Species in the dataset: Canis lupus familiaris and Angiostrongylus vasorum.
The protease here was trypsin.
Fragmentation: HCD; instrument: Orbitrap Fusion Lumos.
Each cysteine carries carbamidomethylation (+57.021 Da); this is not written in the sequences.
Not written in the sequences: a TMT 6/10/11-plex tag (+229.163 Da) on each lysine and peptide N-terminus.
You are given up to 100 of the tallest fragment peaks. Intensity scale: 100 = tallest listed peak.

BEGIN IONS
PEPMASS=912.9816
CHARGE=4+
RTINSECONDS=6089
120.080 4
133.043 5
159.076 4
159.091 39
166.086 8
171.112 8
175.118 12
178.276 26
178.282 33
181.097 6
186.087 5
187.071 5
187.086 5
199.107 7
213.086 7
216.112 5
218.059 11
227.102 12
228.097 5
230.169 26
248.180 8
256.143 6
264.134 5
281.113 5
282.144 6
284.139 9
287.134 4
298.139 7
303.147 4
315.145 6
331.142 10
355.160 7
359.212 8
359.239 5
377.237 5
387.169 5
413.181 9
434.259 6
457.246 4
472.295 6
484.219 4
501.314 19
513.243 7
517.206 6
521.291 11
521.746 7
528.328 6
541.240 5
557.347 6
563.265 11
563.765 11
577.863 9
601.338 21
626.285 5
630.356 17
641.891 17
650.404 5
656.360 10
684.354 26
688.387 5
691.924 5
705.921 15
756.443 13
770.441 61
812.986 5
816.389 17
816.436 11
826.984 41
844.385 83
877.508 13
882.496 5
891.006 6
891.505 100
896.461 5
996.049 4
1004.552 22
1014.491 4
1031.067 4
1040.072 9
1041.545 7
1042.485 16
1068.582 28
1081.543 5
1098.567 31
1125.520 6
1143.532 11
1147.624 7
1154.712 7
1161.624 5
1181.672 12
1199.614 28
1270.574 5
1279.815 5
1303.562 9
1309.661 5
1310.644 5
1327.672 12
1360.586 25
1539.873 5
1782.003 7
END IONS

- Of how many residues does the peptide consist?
  28 residues long.

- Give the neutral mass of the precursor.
  Using (m/z − 1.00728) × 4, the mass is 3647.897 Da.

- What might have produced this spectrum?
  ELEPKVQQELEPEAGWQTGQPWEAALAR
ID confidence: 99%

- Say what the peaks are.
  891.505 is b11++, 770.441 is b9++, 826.984 is b10++, 159.091 is W immonium, 1098.567 is y10, 1068.582 is b15++, 1199.614 is y11, 230.169 is intact tag, 1004.552 is b13++, 601.338 is b3, 501.314 is y5, 630.356 is y6, 641.891 is b7++, 705.921 is b8++, 175.118 is y1, 227.102 is int EP, 1327.672 is y12, 816.436 is y7, 1040.072 is b14++, 577.863 is b6++, 284.139 is int PW, 413.181 is int PWE, 359.212 is b1, 199.107 is int EP-CO, 355.160 is int PEAG, 298.139 is int PEA, 1782.003 is b11, 1041.545 is y9, 1154.712 is b6, 256.143 is int PW-CO, 472.295 is b2, 315.145 is int WQ, 528.328 is b5++, 359.239 is y3, 1081.543 is y10-NH3, 1539.873 is b9, 541.240 is int QPWE, 896.461 is y8-NH3, 186.087 is int GQ, 882.496 is b11-H2O++, 1161.624 is b16++, 1310.644 is y12-NH3, 1309.661 is y12-H2O, 287.134 is int QTG, 1031.067 is b14-H2O++, 159.076 is int TG, 457.246 is y8++, 484.219 is int PWEA

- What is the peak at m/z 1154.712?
  The ion b6 accounts for m/z 1154.712: the first 6 residues (ELEPKV), charge 1+.